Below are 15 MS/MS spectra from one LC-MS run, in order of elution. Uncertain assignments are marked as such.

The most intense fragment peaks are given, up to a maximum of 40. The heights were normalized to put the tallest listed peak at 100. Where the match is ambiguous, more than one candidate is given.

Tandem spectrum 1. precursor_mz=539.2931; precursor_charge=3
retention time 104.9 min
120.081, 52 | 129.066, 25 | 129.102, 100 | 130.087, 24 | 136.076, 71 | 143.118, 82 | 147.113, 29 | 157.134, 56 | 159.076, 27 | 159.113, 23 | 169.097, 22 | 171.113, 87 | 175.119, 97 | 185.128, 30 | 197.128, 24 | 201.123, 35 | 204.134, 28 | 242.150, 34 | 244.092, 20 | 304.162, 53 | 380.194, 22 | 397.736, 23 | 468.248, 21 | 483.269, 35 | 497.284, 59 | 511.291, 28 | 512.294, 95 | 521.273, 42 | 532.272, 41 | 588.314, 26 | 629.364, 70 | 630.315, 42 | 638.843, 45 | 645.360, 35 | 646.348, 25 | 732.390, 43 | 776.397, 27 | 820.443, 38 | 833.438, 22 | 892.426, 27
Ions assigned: y1 147.113, y2 204.134, y3^2+ 159.113, y7 629.364, y8 776.397, b5 512.294, y1-H2O 129.102, y1-NH3 130.087
Match: RLGANIGSAM(+15.99)GPTGLGK (0.85)

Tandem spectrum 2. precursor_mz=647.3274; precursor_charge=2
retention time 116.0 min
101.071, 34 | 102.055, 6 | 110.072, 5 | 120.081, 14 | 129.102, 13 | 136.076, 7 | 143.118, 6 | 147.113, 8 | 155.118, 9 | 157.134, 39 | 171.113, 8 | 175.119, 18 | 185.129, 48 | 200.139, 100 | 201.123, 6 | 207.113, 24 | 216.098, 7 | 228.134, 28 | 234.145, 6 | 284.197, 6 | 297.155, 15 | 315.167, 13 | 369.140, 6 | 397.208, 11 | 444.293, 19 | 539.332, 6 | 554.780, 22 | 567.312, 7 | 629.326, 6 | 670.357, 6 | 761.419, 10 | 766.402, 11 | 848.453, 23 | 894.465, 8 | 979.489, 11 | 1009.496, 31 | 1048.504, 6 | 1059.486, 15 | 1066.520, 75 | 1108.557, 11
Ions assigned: y1 175.119, y4 444.293, y7 761.419, y8 848.453, y9 979.489, y10 1066.520, b2 228.134, b3 315.167, y10-H2O 1048.504, b3-H2O 297.155, a1 101.071, a2 200.139, internal GL-CO 143.118, internal GL 171.113
Match: (+57.02)-AVSMSTTDGLVR (0.60)

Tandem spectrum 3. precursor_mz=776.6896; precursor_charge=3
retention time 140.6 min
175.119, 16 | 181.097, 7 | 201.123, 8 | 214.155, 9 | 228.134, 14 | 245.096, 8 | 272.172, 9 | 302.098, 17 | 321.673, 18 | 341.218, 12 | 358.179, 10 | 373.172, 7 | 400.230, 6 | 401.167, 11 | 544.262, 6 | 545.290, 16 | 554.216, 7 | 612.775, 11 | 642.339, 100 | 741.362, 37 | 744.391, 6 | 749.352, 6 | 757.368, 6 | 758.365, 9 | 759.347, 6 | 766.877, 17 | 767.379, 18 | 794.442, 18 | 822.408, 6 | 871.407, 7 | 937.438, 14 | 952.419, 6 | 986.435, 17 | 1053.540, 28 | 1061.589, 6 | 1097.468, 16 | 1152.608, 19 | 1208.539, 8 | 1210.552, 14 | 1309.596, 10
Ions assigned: y1 175.119, y5 545.290, y6 642.339, y6^2+ 321.673, y7 757.368, y8 871.407, y9 986.435, b2 245.096, b3 358.179, b9 952.419, b2-CH4SO 181.097
Match: M(+15.99)PLIDGHGN(+0.98)FGSVDNDPPAAMR (0.75); or M(+15.99)PLIDGHGNFGSVDNDPPAAMR via the M+1 peak (0.10)
The extra dalton could be deamidation or an isotope peak.

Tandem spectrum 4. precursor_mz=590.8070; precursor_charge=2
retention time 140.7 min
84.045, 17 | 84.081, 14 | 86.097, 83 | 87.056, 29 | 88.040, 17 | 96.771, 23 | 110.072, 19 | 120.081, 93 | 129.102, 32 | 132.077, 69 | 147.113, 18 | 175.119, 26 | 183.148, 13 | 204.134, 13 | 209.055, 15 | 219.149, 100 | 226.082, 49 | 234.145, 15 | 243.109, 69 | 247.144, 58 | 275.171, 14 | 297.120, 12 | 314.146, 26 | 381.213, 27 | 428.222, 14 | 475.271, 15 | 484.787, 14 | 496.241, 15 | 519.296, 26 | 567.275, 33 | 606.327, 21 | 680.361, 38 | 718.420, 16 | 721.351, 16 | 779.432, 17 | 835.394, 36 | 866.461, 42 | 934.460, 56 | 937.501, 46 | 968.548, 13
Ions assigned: y1 147.113, y2 204.134, y3 275.171, y5 519.296, y6 606.327, y7 721.351, y8 835.394, y9 934.460, b2 247.144, y1-H2O 129.102, a2 219.149, immonium K-NH3 84.081, immonium N 87.056, immonium D 88.040, immonium F 120.081
Match: FVVNDSPFAGK (0.99)

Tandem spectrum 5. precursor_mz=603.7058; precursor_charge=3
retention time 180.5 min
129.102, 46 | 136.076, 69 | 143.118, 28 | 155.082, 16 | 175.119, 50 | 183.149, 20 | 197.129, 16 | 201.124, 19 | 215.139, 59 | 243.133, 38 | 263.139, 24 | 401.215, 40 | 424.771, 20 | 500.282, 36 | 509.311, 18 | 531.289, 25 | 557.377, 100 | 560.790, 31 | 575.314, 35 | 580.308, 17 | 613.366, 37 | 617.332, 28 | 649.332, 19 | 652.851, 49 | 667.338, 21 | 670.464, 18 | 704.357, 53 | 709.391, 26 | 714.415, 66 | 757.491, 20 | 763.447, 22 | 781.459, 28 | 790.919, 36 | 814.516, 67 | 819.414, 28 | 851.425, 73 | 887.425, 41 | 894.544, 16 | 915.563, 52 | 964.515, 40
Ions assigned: y1 175.119, y5 557.377, y6 670.464, y7 757.491, y8 814.516, y9 915.563, b8 781.459, b9 894.544, b5-NH3 509.311, b8-H2O 763.447
Match: KIVANPGTITGSIGVILR (0.90)

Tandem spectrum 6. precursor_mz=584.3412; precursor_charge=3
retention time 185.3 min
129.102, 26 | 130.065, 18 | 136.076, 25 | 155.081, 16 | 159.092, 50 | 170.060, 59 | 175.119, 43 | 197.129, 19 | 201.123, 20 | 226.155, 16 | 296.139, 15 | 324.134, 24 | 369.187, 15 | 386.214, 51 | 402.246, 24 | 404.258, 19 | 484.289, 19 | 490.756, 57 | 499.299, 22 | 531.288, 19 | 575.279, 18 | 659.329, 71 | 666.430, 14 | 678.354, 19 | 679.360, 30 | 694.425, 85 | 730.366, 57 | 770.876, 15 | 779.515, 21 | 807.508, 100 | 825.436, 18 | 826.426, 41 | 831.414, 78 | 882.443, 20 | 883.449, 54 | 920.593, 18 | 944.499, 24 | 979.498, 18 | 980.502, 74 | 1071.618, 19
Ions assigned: y1 175.119, y3 386.214, y4 499.299, y5 659.329, y6 730.366, y7 831.414, y8 944.499, b4 484.289, b6 694.425, b7 807.508, b7^2+ 404.258, b8 920.593, y3-NH3 369.187, a6 666.430, a7 779.515, internal VP 197.129
Match: VRD(+14.02)VPLLLTAC(+57.02)LPNR (0.55); or VR(+14.02)DVPLLLTAC(+57.02)LPNR (0.30)
The peaks do not settle the modification site.

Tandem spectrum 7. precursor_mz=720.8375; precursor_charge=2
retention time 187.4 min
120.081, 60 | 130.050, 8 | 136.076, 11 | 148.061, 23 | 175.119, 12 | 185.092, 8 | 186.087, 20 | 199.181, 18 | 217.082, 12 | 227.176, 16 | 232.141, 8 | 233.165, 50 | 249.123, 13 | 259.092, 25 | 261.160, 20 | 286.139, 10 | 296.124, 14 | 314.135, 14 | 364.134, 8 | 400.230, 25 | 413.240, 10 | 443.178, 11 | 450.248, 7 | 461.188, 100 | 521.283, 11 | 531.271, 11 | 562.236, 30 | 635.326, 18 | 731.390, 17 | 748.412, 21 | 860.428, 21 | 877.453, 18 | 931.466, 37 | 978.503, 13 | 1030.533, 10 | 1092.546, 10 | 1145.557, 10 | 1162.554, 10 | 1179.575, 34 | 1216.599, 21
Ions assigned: y1 148.061, y3 364.134, y4 461.188, y5 562.236, b2 186.087, y1-H2O 130.050, y2-H2O 259.092, y4-H2O 443.178, internal TPS 286.139, internal PSE-H2O 296.124, internal PSE 314.135, immonium F 120.081
Match: GQAGGLTFFTPSEE (0.90)

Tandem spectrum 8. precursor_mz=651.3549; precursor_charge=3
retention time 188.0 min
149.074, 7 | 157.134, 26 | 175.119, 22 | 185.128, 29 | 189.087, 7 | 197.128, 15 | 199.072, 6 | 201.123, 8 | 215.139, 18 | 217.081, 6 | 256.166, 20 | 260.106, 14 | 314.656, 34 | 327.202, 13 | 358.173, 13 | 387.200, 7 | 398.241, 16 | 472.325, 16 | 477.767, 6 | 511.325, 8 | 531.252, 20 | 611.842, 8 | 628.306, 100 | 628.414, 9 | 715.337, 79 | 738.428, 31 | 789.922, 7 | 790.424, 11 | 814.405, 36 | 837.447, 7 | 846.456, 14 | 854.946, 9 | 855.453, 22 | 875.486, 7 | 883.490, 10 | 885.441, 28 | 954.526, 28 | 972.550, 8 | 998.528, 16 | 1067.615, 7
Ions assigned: -
Match: not identified

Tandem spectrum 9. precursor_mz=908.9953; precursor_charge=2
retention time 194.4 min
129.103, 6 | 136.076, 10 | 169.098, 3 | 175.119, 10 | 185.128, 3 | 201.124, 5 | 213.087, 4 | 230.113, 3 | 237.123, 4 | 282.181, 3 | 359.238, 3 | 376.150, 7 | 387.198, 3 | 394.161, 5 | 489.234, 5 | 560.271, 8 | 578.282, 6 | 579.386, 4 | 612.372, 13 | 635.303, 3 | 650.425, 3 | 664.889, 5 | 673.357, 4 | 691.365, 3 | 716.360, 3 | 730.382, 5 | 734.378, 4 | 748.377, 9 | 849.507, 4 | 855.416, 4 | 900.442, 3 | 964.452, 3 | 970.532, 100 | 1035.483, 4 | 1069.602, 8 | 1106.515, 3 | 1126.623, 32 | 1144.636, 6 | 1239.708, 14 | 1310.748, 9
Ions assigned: -
Match: unknown

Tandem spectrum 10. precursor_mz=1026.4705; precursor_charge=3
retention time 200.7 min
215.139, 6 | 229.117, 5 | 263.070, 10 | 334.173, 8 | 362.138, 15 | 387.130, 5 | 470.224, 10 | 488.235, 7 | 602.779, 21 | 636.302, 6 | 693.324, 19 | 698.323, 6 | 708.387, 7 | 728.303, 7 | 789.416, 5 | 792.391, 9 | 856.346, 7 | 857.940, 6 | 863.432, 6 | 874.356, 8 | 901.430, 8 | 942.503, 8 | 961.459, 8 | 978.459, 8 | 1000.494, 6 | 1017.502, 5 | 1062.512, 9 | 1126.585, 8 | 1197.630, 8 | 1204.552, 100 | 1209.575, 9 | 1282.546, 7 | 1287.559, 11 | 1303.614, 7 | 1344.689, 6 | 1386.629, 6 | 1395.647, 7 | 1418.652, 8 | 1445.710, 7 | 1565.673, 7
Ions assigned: -
Match: not identified

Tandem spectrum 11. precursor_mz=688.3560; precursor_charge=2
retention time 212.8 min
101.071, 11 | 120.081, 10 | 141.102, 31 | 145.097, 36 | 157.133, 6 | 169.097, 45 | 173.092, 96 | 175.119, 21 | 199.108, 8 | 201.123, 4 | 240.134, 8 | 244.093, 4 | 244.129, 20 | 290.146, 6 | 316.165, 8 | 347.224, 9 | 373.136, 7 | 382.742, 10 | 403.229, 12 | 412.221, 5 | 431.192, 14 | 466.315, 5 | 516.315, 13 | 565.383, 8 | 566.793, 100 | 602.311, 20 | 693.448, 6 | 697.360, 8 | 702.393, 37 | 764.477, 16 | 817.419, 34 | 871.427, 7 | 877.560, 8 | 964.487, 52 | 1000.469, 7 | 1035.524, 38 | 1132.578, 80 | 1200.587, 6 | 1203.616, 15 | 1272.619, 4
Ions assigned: -
Match: no peptide assigned

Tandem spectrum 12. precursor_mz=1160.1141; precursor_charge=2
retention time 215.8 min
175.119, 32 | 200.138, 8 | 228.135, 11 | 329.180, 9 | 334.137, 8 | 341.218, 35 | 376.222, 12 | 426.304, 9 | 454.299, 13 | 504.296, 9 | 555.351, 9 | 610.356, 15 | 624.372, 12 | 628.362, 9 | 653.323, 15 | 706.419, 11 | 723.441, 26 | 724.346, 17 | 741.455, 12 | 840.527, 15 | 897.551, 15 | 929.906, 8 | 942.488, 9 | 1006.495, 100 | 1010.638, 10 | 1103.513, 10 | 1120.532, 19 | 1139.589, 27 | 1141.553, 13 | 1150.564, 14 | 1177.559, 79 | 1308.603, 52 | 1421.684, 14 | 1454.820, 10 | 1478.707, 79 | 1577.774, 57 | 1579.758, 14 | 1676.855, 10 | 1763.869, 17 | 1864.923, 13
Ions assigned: y4 376.222, y6 653.323, y10 1006.495, y11 1120.532, y12 1177.559, y13 1308.603, y14 1421.684, y15 1478.707, y16 1577.774, y17 1676.855, y18 1763.869, y19 1864.923, b3 341.218, b4 454.299, b5 555.351, b7 741.455, b8 840.527, b9 897.551, b10 1010.638, y2-H2O 200.138, y11-NH3 1103.513, b6-H2O 624.372, b7-H2O 723.441, internal IN 228.135, internal NIT 329.180
Match: IINITSVVGLMGNPGQANYSAAK via the M+1 peak (0.99)

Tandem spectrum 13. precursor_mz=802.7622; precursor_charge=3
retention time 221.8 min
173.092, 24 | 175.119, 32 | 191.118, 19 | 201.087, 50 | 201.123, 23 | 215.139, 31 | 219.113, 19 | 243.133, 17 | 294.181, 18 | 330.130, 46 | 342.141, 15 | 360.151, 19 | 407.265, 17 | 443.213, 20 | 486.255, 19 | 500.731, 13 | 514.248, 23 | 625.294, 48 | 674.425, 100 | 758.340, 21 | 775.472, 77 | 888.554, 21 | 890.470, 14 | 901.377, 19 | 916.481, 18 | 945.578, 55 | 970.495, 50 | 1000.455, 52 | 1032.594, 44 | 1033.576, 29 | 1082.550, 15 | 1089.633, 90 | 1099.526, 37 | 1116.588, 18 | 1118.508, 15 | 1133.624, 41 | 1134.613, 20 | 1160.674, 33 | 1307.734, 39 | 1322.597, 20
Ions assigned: y2 294.181, y3 407.265, y6 674.425, y7 775.472, y8 888.554, y9 945.578, y11 1089.633, y12 1160.674, y13 1307.734, b2 201.087, b3 330.130, b4 443.213, b5 514.248, b9 901.377, b10 1000.455, b11 1099.526, a2 173.092, a5 486.255, internal FA-CO 191.118, internal IT 215.139, internal FA 219.113, internal EL 243.133
Match: AEELASGENVVFAGSGITPGLLFK (0.99)

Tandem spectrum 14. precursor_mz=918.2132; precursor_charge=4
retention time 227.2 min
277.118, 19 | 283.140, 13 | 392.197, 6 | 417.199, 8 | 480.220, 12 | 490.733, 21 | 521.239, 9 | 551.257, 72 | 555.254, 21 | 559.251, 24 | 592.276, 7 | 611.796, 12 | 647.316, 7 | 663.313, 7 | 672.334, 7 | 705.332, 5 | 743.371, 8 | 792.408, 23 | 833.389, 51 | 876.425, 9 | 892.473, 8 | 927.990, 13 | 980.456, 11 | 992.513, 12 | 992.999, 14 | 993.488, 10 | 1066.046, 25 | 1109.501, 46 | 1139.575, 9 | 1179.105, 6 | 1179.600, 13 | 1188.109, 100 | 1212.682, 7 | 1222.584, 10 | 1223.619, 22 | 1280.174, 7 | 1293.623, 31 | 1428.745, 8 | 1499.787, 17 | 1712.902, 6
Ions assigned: y12 1428.745, y13 1499.787, y15 1712.902, y16^2+ 892.473, y17^2+ 927.990, y18^2+ 992.513, y19^2+ 1066.046, y20^2+ 1139.575, y21^2+ 1188.109, y21^3+ 792.408, y22^2+ 1223.619, y23^2+ 1280.174, b4 480.220, b5 551.257, b7 705.332, b8 833.389, b8^2+ 417.199, b9 980.456, b9^2+ 490.733, b10 1109.501, b10^2+ 555.254, b11 1222.584, b11^2+ 611.796, b12 1293.623, b12^2+ 647.316, y21-H2O^2+ 1179.105, y21-NH3^2+ 1179.600, internal FE 277.118, internal PGQ 283.140, internal PFF 392.197, internal PFFE 521.239, internal PGQFE 559.251, internal PFFEA 592.276, internal PFFEAA 663.313, internal PGQFEI 672.334
Match: HNEVAPGQFEIAPFFEAANVASDHQQLLM(+15.99)TVLK via the M+2 peak (0.50); or HNEVAPGQFEIAPFFEAANVASDHQQLIM(+15.99)TVLK via the M+2 peak (0.50)
I/L variants: identical fragment masses.

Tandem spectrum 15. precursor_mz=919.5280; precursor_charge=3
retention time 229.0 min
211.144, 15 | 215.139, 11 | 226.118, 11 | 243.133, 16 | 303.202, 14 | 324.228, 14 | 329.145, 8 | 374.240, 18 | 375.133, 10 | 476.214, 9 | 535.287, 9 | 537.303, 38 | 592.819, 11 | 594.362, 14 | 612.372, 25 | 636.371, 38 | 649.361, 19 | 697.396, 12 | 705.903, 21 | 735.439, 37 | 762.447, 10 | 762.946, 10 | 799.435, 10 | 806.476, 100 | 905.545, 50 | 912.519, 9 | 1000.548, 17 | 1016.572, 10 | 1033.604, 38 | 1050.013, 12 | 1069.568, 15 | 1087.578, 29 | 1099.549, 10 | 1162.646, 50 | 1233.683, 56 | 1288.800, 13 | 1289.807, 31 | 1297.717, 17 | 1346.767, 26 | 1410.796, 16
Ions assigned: y3 303.202, y4 374.240, y5 537.303, y6 636.371, y7 735.439, y8 806.476, y9 905.545, y10 1033.604, y11 1162.646, y12 1233.683, y13 1346.767, y19^2+ 1016.572, b2 243.133, b5 612.372, b8 1000.548, b9 1087.578, b10^2+ 592.819, b11 1297.717, b11^2+ 649.361, b12 1410.796, b12^2+ 705.903, b13^2+ 762.447, b5-H2O 594.362, b9-H2O 1069.568, b9-H2O^2+ 535.287, b12-NH3^2+ 697.396, a2 215.139, internal PL 211.144, internal PLI 324.228, internal AEQ 329.145, internal P(+15.99)QFS 476.214, b13^2+ isotope 762.946
Match: ELLKQP(+15.99)QFSPLILAEQVAVVYAGVK (0.65)

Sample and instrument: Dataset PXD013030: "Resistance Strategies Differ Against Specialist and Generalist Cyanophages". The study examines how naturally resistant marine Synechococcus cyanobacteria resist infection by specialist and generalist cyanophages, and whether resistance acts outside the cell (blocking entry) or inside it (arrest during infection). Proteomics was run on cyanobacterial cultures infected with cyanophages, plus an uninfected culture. Sample details: organism: Synechococcus; treatment: cyanophage infection. Digestion: trypsin. Fragmentation: HCD; instrument: Q Exactive.